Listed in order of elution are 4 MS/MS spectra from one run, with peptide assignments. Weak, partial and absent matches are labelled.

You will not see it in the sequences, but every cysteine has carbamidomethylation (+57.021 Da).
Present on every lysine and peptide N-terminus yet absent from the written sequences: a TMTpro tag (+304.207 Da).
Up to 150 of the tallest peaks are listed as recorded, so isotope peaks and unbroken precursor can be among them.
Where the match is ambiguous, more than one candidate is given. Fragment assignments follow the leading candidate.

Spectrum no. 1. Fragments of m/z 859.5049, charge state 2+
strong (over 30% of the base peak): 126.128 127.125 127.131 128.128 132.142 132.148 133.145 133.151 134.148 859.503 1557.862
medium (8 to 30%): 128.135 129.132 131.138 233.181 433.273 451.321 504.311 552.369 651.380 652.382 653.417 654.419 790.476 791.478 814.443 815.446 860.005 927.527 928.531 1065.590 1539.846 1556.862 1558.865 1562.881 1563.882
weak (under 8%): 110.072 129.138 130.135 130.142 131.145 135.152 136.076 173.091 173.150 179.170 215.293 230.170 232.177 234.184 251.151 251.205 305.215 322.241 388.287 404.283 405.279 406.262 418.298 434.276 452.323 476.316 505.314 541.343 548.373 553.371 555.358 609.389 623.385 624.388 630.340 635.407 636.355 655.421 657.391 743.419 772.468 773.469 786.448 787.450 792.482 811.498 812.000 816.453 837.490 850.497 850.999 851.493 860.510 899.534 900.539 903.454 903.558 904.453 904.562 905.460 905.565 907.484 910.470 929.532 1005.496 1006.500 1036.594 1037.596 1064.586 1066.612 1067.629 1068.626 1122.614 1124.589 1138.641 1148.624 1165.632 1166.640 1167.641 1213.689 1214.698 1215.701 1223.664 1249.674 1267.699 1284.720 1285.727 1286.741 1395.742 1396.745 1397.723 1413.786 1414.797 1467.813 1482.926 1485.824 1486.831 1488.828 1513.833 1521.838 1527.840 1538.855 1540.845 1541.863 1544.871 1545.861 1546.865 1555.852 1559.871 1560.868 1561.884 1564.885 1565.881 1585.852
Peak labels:
y_1 +K	451.321
y_2 +T	552.369
y_3 +T	653.417
y_4 +H	790.476
y_5 +L	903.558
y_7 +FY	1213.689
y_8 +A	1284.720
b_1 +Q	433.273
b_2 +A	504.311
b_3 +F	651.380
b_4 +Y	814.443
b_5 +L	927.527
b_6 +H	1064.586
b_7 +T	1165.632
y_3-H2O	635.407
y_4-H2O	772.468
y_8-NH3	1267.699
a_1	405.279
a_2	476.316
a_3	623.385
a_4	786.448
a_5	899.534
a_6	1036.594
immonium H	110.072
immonium Y	136.076
cleaved tag	305.215
tag reporter	126.128
tag reporter	127.125
tag reporter	127.131
tag reporter	128.128
tag reporter	128.135
tag reporter	129.132
tag reporter	129.138
tag reporter	130.135
tag reporter	130.142
tag reporter	131.138
tag reporter	131.145
tag reporter	132.142
tag reporter	132.148
tag reporter	133.145
tag reporter	133.151
tag reporter	134.148
tag reporter	135.152
b_1 13C	434.276
y_1 13C	452.323
b_2 13C	505.314
y_2 13C	553.371
a_3 13C	624.388
b_3 13C	652.382
y_3 13C	654.419
y_3 13C2	655.421
y_4-H2O 13C	773.469
a_4 13C	787.450
y_4 13C	791.478
y_4 13C2	792.482
b_4 13C	815.446
b_4 13C2	816.453
a_5 13C	900.539
y_5 13C	904.562
y_5 13C2	905.565
b_5 13C	928.531
b_5 13C2	929.532
a_6 13C	1037.596
b_6 13C	1065.590
b_7 13C	1166.640
b_7 13C2	1167.641
y_7 13C	1214.698
y_7 13C2	1215.701
y_8 13C	1285.727
y_8 13C2	1286.741
Sequence: QAFYLHTTK via the M+1 peak, probability 0.99
PTMs: only the fixed ones
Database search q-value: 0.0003
Protein match: Metastasis-associated protein MTA1 (MTA1, Q13330)

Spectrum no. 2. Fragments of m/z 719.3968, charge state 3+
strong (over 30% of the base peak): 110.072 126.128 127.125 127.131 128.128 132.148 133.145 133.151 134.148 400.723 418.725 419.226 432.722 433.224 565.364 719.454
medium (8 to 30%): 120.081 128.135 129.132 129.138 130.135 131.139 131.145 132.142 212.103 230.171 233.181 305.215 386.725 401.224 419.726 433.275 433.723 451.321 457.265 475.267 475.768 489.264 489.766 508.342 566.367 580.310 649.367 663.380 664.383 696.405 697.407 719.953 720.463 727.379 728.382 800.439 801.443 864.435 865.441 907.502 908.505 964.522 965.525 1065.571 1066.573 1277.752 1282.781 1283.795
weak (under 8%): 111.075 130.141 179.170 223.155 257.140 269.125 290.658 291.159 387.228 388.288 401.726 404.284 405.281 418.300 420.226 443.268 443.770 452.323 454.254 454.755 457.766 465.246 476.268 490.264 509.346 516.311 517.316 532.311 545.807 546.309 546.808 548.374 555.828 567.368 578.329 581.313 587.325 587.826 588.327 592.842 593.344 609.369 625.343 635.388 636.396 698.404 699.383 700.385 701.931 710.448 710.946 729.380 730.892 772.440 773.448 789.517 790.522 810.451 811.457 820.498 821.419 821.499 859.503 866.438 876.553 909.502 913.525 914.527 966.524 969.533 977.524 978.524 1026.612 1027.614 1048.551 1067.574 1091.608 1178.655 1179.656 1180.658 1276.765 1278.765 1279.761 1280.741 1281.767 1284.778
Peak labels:
y_1 +K	451.321
y_2 +G	508.342
y_3 +G	565.364
y_4 +M	696.405
y_5 +N	810.451
y_6 +P	907.502
y_6++	454.254
y_7 +G	964.522
y_8 +T	1065.571
y_9 +I	1178.655
b_1 +Q	433.275
b_2 +M(ox)	580.310
b_3 +F	727.379
b_4 +H	864.435
b_4++	432.722
b_5 +I	977.524
b_5++	489.264
b_6++ +I	545.807
y_8-NH3	1048.551
b_2-CH4SO	516.311
b_3-CH4SO	663.380
b_4-CH4SO	800.439
b_5-CH4SO	913.525
b_6-CH4SO	1026.612
b_7-H2O++	587.325
a_1	405.281
a_3	699.383
int. PN	212.103
int. GPN	269.125
immonium H	110.072
immonium F	120.081
cleaved tag	305.215
tag reporter	126.128
tag reporter	127.125
tag reporter	127.131
tag reporter	128.128
tag reporter	128.135
tag reporter	129.132
tag reporter	129.138
tag reporter	130.135
tag reporter	130.141
tag reporter	131.139
tag reporter	131.145
tag reporter	132.142
tag reporter	132.148
tag reporter	133.145
tag reporter	133.151
tag reporter	134.148
immonium H 13C	111.075
b_4++ 13C	433.224
b_4++ 13C2	433.723
y_1 13C	452.323
y_6++ 13C	454.755
b_5++ 13C	489.766
b_5++ 13C2	490.264
y_2 13C	509.346
b_2-CH4SO 13C	517.316
b_6++ 13C	546.309
b_6++ 13C2	546.808
y_3 13C	566.367
y_3 13C2	567.368
b_2 13C	581.313
b_7-H2O++ 13C	587.826
b_7-H2O++ 13C2	588.327
b_3-CH4SO 13C	664.383
y_4 13C	697.407
a_3 13C	700.385
b_3 13C	728.382
b_3 13C2	729.380
b_4-CH4SO 13C	801.443
y_5 13C	811.457
b_4 13C	865.441
b_4 13C2	866.438
y_6 13C	908.505
y_6 13C2	909.502
b_5-CH4SO 13C	914.527
y_7 13C	965.525
y_7 13C2	966.524
b_5 13C	978.524
b_6-CH4SO 13C	1027.614
y_8 13C	1066.573
y_8 13C2	1067.574
y_9 13C	1179.656
y_9 13C2	1180.658
Sequence: QM(ox)FHIITGPNMGGK via the M+1 peak, probability 0.99
PTMs: oxidation on M2
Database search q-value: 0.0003
Protein match: DNA mismatch repair protein Msh2 (MSH2, P43246)

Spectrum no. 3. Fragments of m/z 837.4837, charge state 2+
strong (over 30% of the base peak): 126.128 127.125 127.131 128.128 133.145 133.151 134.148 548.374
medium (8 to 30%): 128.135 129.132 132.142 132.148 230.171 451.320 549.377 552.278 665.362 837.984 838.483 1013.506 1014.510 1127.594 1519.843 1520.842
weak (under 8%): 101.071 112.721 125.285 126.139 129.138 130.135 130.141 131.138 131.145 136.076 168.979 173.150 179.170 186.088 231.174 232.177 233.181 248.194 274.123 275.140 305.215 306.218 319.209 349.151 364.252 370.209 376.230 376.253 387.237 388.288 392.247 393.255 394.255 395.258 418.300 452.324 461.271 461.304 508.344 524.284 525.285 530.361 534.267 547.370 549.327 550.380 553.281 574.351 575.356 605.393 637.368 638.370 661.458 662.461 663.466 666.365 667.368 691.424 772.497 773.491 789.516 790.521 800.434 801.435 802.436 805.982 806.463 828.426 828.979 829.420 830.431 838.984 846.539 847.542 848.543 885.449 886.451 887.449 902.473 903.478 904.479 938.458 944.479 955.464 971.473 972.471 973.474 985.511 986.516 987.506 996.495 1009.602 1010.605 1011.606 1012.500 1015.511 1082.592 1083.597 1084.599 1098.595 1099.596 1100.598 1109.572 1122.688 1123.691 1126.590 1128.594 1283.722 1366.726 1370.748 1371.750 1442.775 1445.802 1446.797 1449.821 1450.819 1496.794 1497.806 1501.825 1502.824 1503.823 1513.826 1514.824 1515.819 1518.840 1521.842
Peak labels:
y_1 +K	451.320
y_2 +P	548.374
y_3 +L	661.458
y_4 +Q	789.516
y_5 +G	846.539
y_6 +Y	1009.602
y_7 +L	1122.688
b_1 +S	392.247
b_2 +C	552.278
b_3 +L	665.362
b_4 +Y	828.426
b_5 +G	885.449
b_6 +Q	1013.506
b_7 +L	1126.590
y_2-H2O	530.361
y_4-NH3	772.497
b_2-H2O	534.267
b_7-NH3	1109.572
a_1	364.252
a_2	524.284
a_3	637.368
a_4	800.434
a_6	985.511
a_7	1098.595
int. GQ	186.088
int. CL	274.123
int. YGQ	349.151
immonium Q	101.071
immonium Y	136.076
cleaved tag	305.215
tag reporter	126.128
tag reporter	127.125
tag reporter	127.131
tag reporter	128.128
tag reporter	128.135
tag reporter	129.132
tag reporter	129.138
tag reporter	130.135
tag reporter	130.141
tag reporter	131.138
tag reporter	131.145
tag reporter	132.142
tag reporter	132.148
tag reporter	133.145
tag reporter	133.151
tag reporter	134.148
cleaved tag 13C	306.218
y_1 13C	452.324
a_2 13C	525.285
y_2 13C	549.377
y_2 13C2	550.380
b_2 13C	553.281
a_3 13C	638.370
y_3 13C	662.461
y_3 13C2	663.466
b_3 13C	666.365
b_3 13C2	667.368
y_5 13C	847.542
y_5 13C2	848.543
b_5 13C	886.451
b_5 13C2	887.449
Sequence: SCLYGQLPK, probability 0.99
PTMs: only the fixed ones
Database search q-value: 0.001
Protein match: Glutathione S-transferase P (GSTP1, P09211)

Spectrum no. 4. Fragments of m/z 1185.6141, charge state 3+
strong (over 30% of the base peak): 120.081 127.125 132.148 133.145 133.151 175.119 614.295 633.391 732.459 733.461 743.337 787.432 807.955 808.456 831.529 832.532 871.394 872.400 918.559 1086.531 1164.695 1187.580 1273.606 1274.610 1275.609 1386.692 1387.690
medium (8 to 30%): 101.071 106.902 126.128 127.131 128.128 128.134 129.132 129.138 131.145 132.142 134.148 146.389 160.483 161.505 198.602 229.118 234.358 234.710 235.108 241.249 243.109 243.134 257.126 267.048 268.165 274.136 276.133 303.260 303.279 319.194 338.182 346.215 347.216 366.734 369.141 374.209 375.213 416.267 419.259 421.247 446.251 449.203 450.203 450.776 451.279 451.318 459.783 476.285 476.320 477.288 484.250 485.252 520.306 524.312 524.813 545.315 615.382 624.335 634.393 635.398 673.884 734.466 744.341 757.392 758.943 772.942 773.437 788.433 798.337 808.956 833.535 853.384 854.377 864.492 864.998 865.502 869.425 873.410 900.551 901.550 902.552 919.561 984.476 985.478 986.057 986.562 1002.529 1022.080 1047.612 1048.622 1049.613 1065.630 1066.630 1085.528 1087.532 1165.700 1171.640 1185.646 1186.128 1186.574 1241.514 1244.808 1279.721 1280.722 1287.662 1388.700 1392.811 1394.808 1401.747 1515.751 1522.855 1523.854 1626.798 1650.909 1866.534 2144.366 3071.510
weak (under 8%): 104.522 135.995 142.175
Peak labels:
y_1 +R	175.119
y_2 +Y	338.182
y_3 +F	485.252
y_4 +E	614.295
y_5 +E	743.337
y_6 +Q	871.394
y_7 +I	984.476
y_8 +T	1085.528
y_10 +ST	1273.606
y_11 +L	1386.692
b_1 +N	419.259
b_2 +T	520.306
b_3 +L	633.391
b_4 +V	732.459
b_5 +V	831.529
b_6 +S	918.559
b_7 +F	1065.630
b_8 +V	1164.695
b_9 +D	1279.721
b_10 +L	1392.811
y_6-H2O	853.384
y_6-NH3	854.377
b_3-H2O	615.382
b_6-H2O	900.551
b_7-H2O	1047.612
int. DL	229.118
int. SF	235.108
int. NQ	243.109
int. LE	243.134
int. QQ	257.126
int. QF	276.133
int. SFVD	449.203
int. NQQL	484.250
immonium Q	101.071
immonium F	120.081
tag reporter	126.128
tag reporter	127.125
tag reporter	127.131
tag reporter	128.128
tag reporter	128.134
tag reporter	129.132
tag reporter	129.138
tag reporter	131.145
tag reporter	132.142
tag reporter	132.148
tag reporter	133.145
tag reporter	133.151
tag reporter	134.148
int. SFVD 13C	450.203
b_3 13C	634.393
b_3 13C2	635.398
b_4 13C	733.461
b_4 13C2	734.466
y_5 13C	744.341
b_5 13C	832.532
b_5 13C2	833.535
y_6 13C	872.400
y_6 13C2	873.410
b_6-H2O 13C	901.550
b_6-H2O 13C2	902.552
b_6 13C	919.561
y_7 13C	985.478
b_7-H2O 13C	1048.622
b_7 13C	1066.630
y_8 13C	1086.531
y_8 13C2	1087.532
b_8 13C	1165.700
y_10 13C	1274.610
y_10 13C2	1275.609
b_9 13C	1280.722
y_11 13C	1387.690
y_11 13C2	1388.700
Sequence: NTLVVSFVDLEQFNQQLSTTIQEEFYR via the M+2 peak, probability 0.75; or NTLVVSFVDLEQFNQQ(deam)LSTTIQEEFYR via the M+1 peak, probability 0.10; or NTLVVSFVDLEQ(deam)FNQQLSTTIQEEFYR via the M+1 peak, probability 0.05
Protein match: DNA replication licensing factor MCM6 (MCM6, Q14566)

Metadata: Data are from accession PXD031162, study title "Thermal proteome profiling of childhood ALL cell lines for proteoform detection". Organism of origin: Homo sapiens. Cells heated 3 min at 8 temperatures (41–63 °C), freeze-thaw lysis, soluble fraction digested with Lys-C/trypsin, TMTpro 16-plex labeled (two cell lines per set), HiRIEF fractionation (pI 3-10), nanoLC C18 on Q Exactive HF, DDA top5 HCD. Recorded for this sample: material: cells; health: childhood B cell precursor acute lymphoblastic leukemia; extract: soluble protein after heat treatment; fraction: 57. Proteolysis: trypsin. Recorded with HCD fragmentation (instrument: Q Exactive HF).